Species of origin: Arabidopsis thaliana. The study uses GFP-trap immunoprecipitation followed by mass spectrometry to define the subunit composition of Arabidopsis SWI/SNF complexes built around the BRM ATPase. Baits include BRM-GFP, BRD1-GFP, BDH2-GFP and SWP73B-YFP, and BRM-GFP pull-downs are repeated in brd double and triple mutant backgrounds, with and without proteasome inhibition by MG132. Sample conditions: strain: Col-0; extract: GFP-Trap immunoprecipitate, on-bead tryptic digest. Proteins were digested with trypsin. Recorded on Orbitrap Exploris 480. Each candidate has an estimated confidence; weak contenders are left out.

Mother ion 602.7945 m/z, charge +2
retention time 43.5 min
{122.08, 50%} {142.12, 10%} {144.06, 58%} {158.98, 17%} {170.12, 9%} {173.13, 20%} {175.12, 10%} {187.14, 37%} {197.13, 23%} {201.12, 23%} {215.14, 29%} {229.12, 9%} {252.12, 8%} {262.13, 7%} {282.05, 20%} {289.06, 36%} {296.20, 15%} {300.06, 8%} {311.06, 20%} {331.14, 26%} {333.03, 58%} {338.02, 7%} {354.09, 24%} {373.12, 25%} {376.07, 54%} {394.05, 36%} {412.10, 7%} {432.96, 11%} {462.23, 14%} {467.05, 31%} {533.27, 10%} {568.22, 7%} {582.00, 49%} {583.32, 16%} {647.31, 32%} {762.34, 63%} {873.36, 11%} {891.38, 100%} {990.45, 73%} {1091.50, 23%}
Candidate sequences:
* LTVEDNAEASR (confidence 99%)
Modifications: none
Theoretical neutral mass: 1203.5731 Da
Error: +1.1 ppm
Intensity explained: 37%
Bond coverage: 8 of 10
Peptide ends: one end was not made by the enzyme
Residues whose order the peaks leave open: E8-S10
Assignments:
y1 175.12
b2-H2O 197.13
b2 215.14
b3-H2O 296.20
y4 462.23
y5 533.27
y6 647.31
y7 762.34
y8-H2O 873.36
y8 891.38
y9 990.45
y10 1091.50